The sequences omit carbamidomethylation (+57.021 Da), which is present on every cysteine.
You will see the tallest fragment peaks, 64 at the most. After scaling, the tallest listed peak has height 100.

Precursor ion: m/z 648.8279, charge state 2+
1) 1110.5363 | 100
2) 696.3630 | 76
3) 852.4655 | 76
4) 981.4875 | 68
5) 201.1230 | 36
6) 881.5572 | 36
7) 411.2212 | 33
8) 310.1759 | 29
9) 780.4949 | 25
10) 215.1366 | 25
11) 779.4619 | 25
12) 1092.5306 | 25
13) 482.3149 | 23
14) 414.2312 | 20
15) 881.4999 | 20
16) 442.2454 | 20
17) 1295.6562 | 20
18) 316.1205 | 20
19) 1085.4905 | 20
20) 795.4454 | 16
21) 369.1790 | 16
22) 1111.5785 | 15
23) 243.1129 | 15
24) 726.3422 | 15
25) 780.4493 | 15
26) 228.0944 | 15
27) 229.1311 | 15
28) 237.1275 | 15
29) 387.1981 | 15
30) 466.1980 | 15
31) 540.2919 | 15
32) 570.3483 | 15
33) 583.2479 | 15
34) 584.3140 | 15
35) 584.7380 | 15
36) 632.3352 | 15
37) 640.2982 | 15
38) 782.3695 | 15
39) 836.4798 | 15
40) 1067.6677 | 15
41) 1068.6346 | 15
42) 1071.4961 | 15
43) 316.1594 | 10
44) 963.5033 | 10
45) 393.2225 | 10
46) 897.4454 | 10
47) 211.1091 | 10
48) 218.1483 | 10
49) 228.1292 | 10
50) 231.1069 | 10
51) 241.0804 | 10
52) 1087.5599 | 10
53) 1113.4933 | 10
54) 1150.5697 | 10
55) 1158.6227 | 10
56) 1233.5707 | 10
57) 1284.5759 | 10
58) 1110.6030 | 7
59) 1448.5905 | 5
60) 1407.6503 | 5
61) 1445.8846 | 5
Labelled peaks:
  310.1759 y2
  387.1981 internal WVT
  411.2212 y3
  442.2454 internal GVWV
  640.2982 prec-NH3++
  696.3630 y5
  795.4454 y6
  852.4655 y7
  963.5033 y8-H2O
  981.4875 y8
  1092.5306 y9-H2O
  1110.5363 y9
Proposed sequence: SVEEGVWVTYK
Confidence: 99%
Formula: C60H89N13O19
Observed mass: 1295.641 Da

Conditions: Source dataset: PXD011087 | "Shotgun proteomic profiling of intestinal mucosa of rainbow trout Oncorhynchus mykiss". The sample was sourced from Oncorhynchus mykiss. Sample conditions: material: posterior intestinal mucosa; treatment: Yersinia ruckeri biotype 2 (A7959-11) bath exposure; time: 3 days post exposure; extract: FASP tryptic digest. The protease here was trypsin. The experiment used TripleTOF 5600 as its mass spectrometer.